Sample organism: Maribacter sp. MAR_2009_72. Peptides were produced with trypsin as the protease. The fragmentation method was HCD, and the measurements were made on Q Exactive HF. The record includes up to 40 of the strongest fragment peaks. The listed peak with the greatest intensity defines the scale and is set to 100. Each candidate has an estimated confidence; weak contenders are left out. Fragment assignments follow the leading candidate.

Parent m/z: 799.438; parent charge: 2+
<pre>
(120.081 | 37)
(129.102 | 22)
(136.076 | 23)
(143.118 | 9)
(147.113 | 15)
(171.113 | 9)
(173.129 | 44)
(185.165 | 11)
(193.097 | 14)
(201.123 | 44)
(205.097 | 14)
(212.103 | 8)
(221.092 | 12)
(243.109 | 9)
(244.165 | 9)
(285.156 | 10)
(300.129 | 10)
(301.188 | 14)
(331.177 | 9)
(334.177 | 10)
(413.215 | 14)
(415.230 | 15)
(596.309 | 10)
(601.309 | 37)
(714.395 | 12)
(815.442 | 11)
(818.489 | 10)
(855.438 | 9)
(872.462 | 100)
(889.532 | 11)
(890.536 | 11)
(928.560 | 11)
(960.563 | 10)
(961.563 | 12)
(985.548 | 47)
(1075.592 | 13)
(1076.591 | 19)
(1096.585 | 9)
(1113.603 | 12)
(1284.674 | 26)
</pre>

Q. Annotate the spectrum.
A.
- 147.113: y1 +K
- 244.165: y2 +P
- 301.188: y3 +G
- 415.230: y4 +N
- 601.309: y5 +W
- 714.395: y6 +I
- 815.442: y7 +T
- 872.462: y8 +G
- 985.548: y9 +I
- 1113.603: y10 +Q
- 1284.674: y12 +GN
- 201.123: b2 +SI
- 129.102: y1-H2O
- 855.438: y8-NH3
- 1096.585: y10-NH3
- 596.309: b6-NH3
- 173.129: a2
- 143.118: int. LG-CO
- 171.113: int. LG
- 243.109: int. NQ
- 285.156: int. LGN
- 300.129: int. GNQ
- 413.215: int. LGNQ

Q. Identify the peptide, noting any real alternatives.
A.
1. SILGNQIGTIWNGPK, 0.99

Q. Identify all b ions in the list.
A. b2.